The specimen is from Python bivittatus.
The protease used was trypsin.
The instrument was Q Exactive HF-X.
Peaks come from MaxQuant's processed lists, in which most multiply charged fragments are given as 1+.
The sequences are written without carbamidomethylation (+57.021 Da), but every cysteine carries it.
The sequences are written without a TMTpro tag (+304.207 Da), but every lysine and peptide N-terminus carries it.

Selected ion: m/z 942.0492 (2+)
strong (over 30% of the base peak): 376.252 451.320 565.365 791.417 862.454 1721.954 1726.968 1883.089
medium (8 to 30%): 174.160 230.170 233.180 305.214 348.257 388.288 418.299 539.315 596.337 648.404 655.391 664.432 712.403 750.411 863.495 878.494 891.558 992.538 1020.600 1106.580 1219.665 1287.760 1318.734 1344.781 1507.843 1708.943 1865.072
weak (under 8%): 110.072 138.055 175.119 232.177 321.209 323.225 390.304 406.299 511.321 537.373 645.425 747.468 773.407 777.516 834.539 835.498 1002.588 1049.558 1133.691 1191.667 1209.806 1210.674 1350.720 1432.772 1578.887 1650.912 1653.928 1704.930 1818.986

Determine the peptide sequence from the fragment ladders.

From precursor m/z 942.0492 and charge 2+, the neutral mass comes to 1882.084 Da.

y ions read from the C-terminal end; the starting point is water plus a proton (19.018):
y1 451.320: +432.302 = K(+304.21)
y2 565.365: +114.045 = N
y3 664.432: +99.067 = V
y4 777.516: +113.084 = L/I
y5 834.539: +57.023 = G
y6 891.558: +57.019 = G
y7 1020.600: +129.042 = E
y8 1133.691: +113.091 = L/I
y10 1287.760: +154.069 = a gap that could be G + P
y11 1344.781: +57.021 = G
y12 1507.843: +163.062 = Y
MH+ - last y ion: 375.25 = A with the terminal +304.21

The b-ion series, read from the N-terminus, with a start of 1.007 (one proton):
b1 376.252: +375.245 = A with the terminal +304.21
b2 539.315: +163.063 = Y
b3 596.337: +57.022 = G
b5 750.411: +154.074 = a gap that could be G + P
b6 863.495: +113.084 = L/I
b7 992.538: +129.043 = E
b8 1049.558: +57.020 = G
b9 1106.580: +57.022 = G
b10 1219.665: +113.085 = L/I
b11 1318.734: +99.069 = V
b12 1432.772: +114.038 = N
Spacing between the final b ion and MH+ minus water: 432.31 = K(+304.21)

So far the sequence reads AYG[154.074]LEGGLVNK, with masses in place of the unread parts. Mass does not tell L from I, so L stands for either.

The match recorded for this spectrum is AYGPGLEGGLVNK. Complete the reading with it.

Gap 154.074 -> PG (154.074)
Calculated mass 1882.081 Da; observed 1882.084 Da.

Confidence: near certain
Fragment matches: {"305.21": "intact tag", "348.26": "a1", "376.25": "b1", "451.32": "y1", "511.32": "a2", "539.32": "b2", "565.37": "y2", "596.34": "b3", "664.43": "y3", "750.41": "b5", "777.52": "y4", "834.54": "y5", "835.50": "a6", "863.50": "b6", "891.56": "y6", "992.54": "b7", "1002.59": "y7-H2O", "1020.60": "y7", "1049.56": "b8", "1106.58": "b9", "1133.69": "y8", "1191.67": "a10", "1219.67": "b10", "1287.76": "y10", "1318.73": "b11", "1344.78": "y11", "1432.77": "b12", "1507.84": "y12", "1883.09": "prec"}